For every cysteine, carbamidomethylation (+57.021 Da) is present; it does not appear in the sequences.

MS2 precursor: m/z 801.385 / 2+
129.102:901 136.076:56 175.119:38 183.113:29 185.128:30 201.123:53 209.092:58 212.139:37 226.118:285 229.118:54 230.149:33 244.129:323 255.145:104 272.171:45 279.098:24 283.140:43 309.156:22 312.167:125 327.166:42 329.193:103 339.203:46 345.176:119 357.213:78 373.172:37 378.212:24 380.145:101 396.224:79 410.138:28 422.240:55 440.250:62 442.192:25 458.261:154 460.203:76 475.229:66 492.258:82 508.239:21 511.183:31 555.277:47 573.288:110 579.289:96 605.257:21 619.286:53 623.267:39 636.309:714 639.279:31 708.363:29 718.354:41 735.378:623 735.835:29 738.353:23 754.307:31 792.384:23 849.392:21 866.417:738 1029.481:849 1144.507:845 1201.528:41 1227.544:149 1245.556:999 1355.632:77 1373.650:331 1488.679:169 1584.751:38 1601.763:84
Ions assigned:
1245.556	y11
1029.481	y9
1144.507	y10
866.417	y8
636.309	y6
735.378	y7
1373.650	y12
244.129	internal DK
1488.679	y13
458.261	b4
1227.544	y11-H2O
312.167	y3-NH3
345.176	internal DKT
573.288	b5
255.145	y2-NH3
329.193	y3
380.145	internal TDY
579.289	y5
1601.763	prec
492.258	y4
357.213	b3
1355.632	y12-H2O
460.203	internal DKTD
475.229	y4-NH3
440.250	b4-H2O
136.076	imm Y
229.118	b2
201.123	a2
619.286	y6-NH3
555.277	b5-H2O
339.203	b3-H2O
272.171	y2
327.166	internal DKT-H2O
175.119	y1
212.139	internal KT-H2O
230.149	internal KT
511.183	internal TDYM
735.835	y13-H2O++
410.138	internal DYM
279.098	internal DY
792.384	prec-H2O++
508.239	internal KTDY
Match: IDKTDYMVGSYGPR, high, 99%
Monoisotopic mass: 1600.7555 Da
Bonds covered: 13 of 13
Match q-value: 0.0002
Residues the ladder does not order: none

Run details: Protease for the digest: trypsin. Acquired on Orbitrap Fusion Lumos.